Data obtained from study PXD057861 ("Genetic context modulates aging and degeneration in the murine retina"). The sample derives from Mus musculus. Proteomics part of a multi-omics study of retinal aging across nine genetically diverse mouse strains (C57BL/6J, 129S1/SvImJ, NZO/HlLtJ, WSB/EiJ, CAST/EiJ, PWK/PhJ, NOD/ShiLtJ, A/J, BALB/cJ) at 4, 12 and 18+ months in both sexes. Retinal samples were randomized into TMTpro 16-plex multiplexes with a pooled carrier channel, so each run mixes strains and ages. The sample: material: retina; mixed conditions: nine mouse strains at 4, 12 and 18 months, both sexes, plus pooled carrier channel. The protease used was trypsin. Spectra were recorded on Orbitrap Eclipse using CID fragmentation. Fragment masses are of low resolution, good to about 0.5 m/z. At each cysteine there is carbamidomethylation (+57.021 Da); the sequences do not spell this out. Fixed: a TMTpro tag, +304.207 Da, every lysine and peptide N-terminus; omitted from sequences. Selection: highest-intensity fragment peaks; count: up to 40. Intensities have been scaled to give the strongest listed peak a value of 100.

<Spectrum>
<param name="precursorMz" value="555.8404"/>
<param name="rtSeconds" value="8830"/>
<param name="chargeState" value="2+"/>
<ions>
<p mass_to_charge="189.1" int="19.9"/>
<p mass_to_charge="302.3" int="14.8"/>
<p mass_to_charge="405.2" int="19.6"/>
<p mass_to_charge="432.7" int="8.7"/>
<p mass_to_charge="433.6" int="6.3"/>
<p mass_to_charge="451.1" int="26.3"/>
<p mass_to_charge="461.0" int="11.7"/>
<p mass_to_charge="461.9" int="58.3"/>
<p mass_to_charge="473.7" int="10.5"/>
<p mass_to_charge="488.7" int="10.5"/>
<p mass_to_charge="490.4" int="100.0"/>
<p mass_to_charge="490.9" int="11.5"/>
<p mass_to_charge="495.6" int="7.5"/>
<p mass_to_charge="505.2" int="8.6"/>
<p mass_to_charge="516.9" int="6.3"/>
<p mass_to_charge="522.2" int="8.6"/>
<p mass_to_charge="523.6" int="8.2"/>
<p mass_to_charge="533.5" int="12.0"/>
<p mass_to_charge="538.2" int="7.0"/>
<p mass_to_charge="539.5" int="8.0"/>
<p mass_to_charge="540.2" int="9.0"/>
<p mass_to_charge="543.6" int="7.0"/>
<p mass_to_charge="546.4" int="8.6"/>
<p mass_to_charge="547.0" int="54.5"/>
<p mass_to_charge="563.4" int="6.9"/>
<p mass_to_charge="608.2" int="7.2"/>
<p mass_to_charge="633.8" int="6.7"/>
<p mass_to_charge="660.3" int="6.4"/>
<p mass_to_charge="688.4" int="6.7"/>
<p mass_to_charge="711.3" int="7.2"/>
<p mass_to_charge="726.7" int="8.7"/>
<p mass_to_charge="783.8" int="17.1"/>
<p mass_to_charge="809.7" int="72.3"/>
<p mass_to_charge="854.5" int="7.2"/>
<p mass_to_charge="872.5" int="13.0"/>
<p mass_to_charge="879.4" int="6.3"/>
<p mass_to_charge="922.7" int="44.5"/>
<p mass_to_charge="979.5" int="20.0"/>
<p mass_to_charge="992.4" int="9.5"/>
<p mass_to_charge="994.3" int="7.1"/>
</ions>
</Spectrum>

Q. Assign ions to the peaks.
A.
189.1	y2
302.3	y3
533.5	b2
547.0	prec-H2O^2+
809.7	b4
922.7	b5
979.5	b6

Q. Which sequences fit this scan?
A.
#1 LDYILGL (strong, 95%)